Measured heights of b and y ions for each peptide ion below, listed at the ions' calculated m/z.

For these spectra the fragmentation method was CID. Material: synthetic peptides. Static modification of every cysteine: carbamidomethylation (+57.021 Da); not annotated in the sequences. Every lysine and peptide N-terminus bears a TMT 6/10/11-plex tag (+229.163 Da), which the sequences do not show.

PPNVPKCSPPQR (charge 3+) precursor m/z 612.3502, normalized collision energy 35
peak 175.12 7.0 <y1>
peak 249.15 1.0 <y4++>
peak 303.18 1.0 <y2>
peak 327.22 3.0 <b1>
peak 372.68 1.0 <y6++>
peak 400.23 6.0 <y3>
peak 497.28 40.0 <y4>
peak 538.32 37.0 <b3>
peak 546.35 54.0 <b6++>
peak 551.31 8.0 <y7++>
peak 584.32 31.0 <y5>
peak 599.83 94.0 <y8++>
peak 626.37 28.0 <b7++>
peak 637.39 48.0 <b4>
peak 649.37 20.0 <y9++>
peak 669.88 91.0 <b8++>
peak 706.39 9.0 <y10++>
peak 718.41 3.0 <b9++>
peak 734.44 3.0 <b5>
peak 744.35 12.0 <y6>
peak 754.91 100.0 <y11++>
peak 766.94 4.0 <b10++>
peak 830.97 80.0 <b11++>
peak 1101.60 1.0 <y7>
peak 1198.66 22.0 <y8>
peak 1297.72 1.0 <y9>
peak 1411.77 2.0 <y10>
peak 1508.82 4.0 <y11>

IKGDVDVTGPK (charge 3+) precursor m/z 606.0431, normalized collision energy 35
peak 237.17 2.0 <y2++>
peak 343.25 2.0 <b1>
peak 350.76 2.0 <b2++>
peak 376.28 7.0 <y1>
peak 379.27 1.0 <b3++>
peak 436.78 100.0 <b4++>
peak 472.78 1.0 <y7++>
peak 473.33 19.0 <y2>
peak 486.32 7.0 <b5++>
peak 530.35 24.0 <y3>
peak 543.83 94.0 <b6++>
peak 593.37 15.0 <b7++>
peak 631.40 26.0 <y4>
peak 643.89 23.0 <b8++>
peak 672.40 19.0 <b9++>
peak 730.47 31.0 <y5>
peak 737.44 7.0 <y10++>
peak 845.49 6.0 <y6>
peak 872.56 2.0 <b4>
peak 944.56 19.0 <y7>
peak 1086.66 3.0 <b6>
peak 1185.72 1.0 <b7>

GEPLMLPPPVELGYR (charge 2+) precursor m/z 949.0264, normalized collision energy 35
peak 287.19 2.0 <b1>
peak 416.23 23.0 <b2>
peak 417.23 3.0 <y7++>
peak 508.29 10.0 <y4>
peak 513.29 3.0 <b3>
peak 626.37 14.0 <b4>
peak 637.33 1.0 <y5>
peak 757.41 51.0 <b5>
peak 833.45 4.0 <y7>
peak 870.50 67.0 <b6>
peak 930.50 11.0 <y8>
peak 967.55 6.0 <b7>
peak 1027.56 100.0 <y9>
peak 1140.64 18.0 <y10>
peak 1271.68 9.0 <y11>
peak 1384.77 2.0 <y12>
peak 1389.76 3.0 <b11>
peak 1481.82 34.0 <y13>
peak 1610.86 1.0 <y14>
peak 1722.93 1.0 <b14>